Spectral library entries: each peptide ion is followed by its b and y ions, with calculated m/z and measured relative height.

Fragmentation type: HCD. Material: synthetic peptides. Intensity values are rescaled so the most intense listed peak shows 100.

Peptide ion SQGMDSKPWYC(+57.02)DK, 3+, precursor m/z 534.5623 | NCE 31
147.113	8 [y1]
216.098	42 [b2]
262.140	9 [y2]
273.119	10 [b3]
404.160	1 [b4]
422.170	16 [y3]
434.687	22 [y6++]
498.734	5 [y7++]
542.250	20 [y8++]
585.234	20 [y4]
590.758	2 [b10++]
599.763	20 [y9++]
665.284	10 [y10++]
693.794	91 [y11++]
771.313	10 [y5]
868.366	100 [y6]
996.461	5 [y7]
1083.493	5 [y8]
1198.520	7 [y9]

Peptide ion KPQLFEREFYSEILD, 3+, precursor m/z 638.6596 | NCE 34
134.045	23 [y1]
226.155	7 [b2]
247.129	31 [y2]
354.214	3 [b3]
467.298	2 [b4]
514.780	1 [b8++]
588.314	5 [b9++]
669.846	10 [b10++]
713.362	14 [b11++]
777.883	100 [b12++]
834.425	25 [b13++]

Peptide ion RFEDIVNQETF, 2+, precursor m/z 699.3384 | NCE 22
166.086	27 [y1]
267.134	62 [y2]
380.703	5 [b6++]
396.177	7 [y3]
433.219	5 [b3]
437.725	7 [b7++]
501.754	19 [b8++]
524.235	8 [y4]
548.246	7 [b4]
566.275	49 [b9++]
616.799	64 [b10++]
638.278	19 [y5]
661.330	35 [b5]
737.346	6 [y6]
760.399	100 [b6]
850.430	2 [y7]
874.442	34 [b7]
1002.500	38 [b8]
1131.543	81 [b9]
1232.591	13 [b10]

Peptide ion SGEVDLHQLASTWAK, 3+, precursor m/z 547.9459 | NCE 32
145.061	82 [b2]
147.113	29 [y1]
218.150	33 [y2]
274.103	68 [b3]
373.172	4 [b4]
404.229	17 [y3]
488.199	2 [b5]
505.277	12 [y4]
521.277	76 [y9++]
577.819	40 [y10++]
592.309	36 [y5]
601.283	1 [b6]
635.333	71 [y11++]
663.346	50 [y6]
684.867	100 [y12++]
738.342	3 [b7]
749.388	38 [y13++]
776.430	46 [y7]
777.899	54 [y14++]
904.489	53 [y8]
979.484	1 [b9]
1041.548	23 [y9]
1050.521	3 [b10]
1154.632	3 [y10]
1269.659	3 [y11]

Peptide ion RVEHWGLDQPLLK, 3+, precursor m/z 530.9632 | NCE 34
147.113	41 [y1]
256.177	2 [b2]
260.197	24 [y2]
261.643	14 [b4++]
354.682	14 [b5++]
373.281	3 [y3]
383.193	37 [b6++]
385.219	27 [b3]
439.735	10 [b7++]
470.334	25 [y4]
497.249	39 [b8++]
522.278	100 [b4]
535.306	3 [y9++]
561.278	95 [b9++]
598.392	6 [y5]
609.804	16 [b10++]
666.346	5 [b11++]
708.358	4 [b5]
713.419	11 [y6]
765.379	4 [b6]
826.503	7 [y7]
878.463	2 [b7]
883.525	27 [y8]
993.490	5 [b8]
1069.604	3 [y9]
1121.549	6 [b9]

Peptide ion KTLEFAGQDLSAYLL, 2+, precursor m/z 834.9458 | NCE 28
132.102	5 [y1]
245.186	100 [y2]
343.234	3 [b3]
408.249	18 [y3]
472.277	15 [b4]
479.286	4 [y4]
495.748	9 [b9++]
552.290	5 [b10++]
595.806	19 [b11++]
619.345	15 [b5]
631.325	30 [b12++]
690.382	19 [b6]
712.856	35 [b13++]
747.404	4 [b7]
769.398	13 [b14++]
875.462	13 [b8]
990.489	12 [b9]
1103.573	19 [b10]
1190.605	16 [b11]
1197.615	3 [y11]
1261.642	70 [b12]
1424.706	39 [b13]

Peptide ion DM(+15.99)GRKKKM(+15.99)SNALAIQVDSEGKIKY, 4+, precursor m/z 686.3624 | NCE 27
182.081	18 [y1]
310.176	11 [y2]
412.729	7 [y7++]
464.908	4 [b12+++]
470.243	7 [y8++]
488.587	36 [b13+++]
519.777	11 [y9++]
526.281	25 [b14+++]
568.968	36 [b15+++]
583.806	11 [y10++]
601.990	11 [b16+++]
608.377	14 [y5]
640.333	14 [b17+++]
669.343	4 [b18+++]
696.858	14 [b12++]
732.382	100 [b6]
737.419	7 [y6]
774.063	4 [b21+++]
788.919	61 [b14++]
811.758	14 [b22+++]
824.451	18 [y7]
852.948	46 [b15++]
854.456	14 [b23+++]
902.482	4 [b16++]
939.478	39 [y8]
959.995	4 [b17++]
1038.547	25 [y9]
1166.605	7 [y10]

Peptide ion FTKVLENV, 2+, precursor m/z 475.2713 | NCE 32
118.086	76 [y1]
232.129	60 [y2]
249.123	32 [b2]
359.710	7 [b6++]
377.218	40 [b3]
476.287	100 [b4]
589.371	47 [b5]
701.419	56 [y6]
718.413	50 [b6]
802.467	39 [y7]
832.456	20 [b7]

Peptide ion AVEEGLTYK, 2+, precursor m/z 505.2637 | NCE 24
147.113	2 [y1]
171.113	50 [b2]
300.155	6 [b3]
310.176	4 [y2]
411.224	11 [y3]
420.211	5 [y7++]
429.198	2 [b4]
469.745	8 [y8++]
524.308	2 [y4]
581.329	16 [y5]
710.372	21 [y6]
839.415	100 [y7]
938.483	2 [y8]